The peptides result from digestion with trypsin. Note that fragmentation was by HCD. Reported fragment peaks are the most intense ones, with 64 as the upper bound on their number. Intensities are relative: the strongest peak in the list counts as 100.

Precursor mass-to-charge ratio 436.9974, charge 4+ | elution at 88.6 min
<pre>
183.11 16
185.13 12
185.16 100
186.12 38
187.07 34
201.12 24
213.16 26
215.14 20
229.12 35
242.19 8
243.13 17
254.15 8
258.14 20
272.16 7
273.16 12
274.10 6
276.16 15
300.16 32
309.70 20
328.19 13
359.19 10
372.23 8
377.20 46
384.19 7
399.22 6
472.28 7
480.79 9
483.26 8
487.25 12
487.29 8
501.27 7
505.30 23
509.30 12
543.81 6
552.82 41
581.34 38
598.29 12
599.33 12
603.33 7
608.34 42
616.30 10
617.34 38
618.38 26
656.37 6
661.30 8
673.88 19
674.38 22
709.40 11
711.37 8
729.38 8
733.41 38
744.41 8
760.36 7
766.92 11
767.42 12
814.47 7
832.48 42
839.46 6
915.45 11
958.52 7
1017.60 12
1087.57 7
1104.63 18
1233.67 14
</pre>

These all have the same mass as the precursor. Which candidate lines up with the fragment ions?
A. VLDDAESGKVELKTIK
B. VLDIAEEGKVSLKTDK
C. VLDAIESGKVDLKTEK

The answer is VLDAIESGKVDLKTEK, option C. Matches among the b and y ions: 5 for A, 8 for B and 20 for C.

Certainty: 99%
Assigned peaks:
* 276.16 = y2 +EK
* 377.20 = y3 +T
* 505.30 = y4 +K
* 618.38 = y5 +L
* 309.70 = y5²⁺
* 733.41 = y6 +D
* 832.48 = y7 +V
* 480.79 = y8²⁺ +K
* 1017.60 = y9 +G
* 509.30 = y9²⁺
* 1104.63 = y10 +S
* 552.82 = y10²⁺
* 1233.67 = y11 +E
* 617.34 = y11²⁺
* 673.88 = y12²⁺ +I
* 709.40 = y13²⁺ +A
* 766.92 = y14²⁺ +D
* 213.16 = b2 +VL
* 328.19 = b3 +D
* 399.22 = b4 +A
* 258.14 = y2-H2O
* 359.19 = y3-H2O
* 487.29 = y4-H2O
* 814.47 = y7-H2O
* 472.28 = y8-NH3²⁺
* 543.81 = y10-H2O²⁺
* 608.34 = y11-H2O²⁺
* 185.16 = a2
* 185.13 = AI internal
* 186.12 = GK internal
* 187.07 = DA internal
* 201.12 = LD-CO internal
* 215.14 = IE-CO internal
* 229.12 = LD internal
* 242.19 = LK internal
* 243.13 = IE internal
* 273.16 = SGK internal
* 274.10 = ESG internal
* 300.16 = LDA internal
* 372.23 = SGKV internal
* 674.38 = y12²⁺ isotope
* 767.42 = y14²⁺ isotope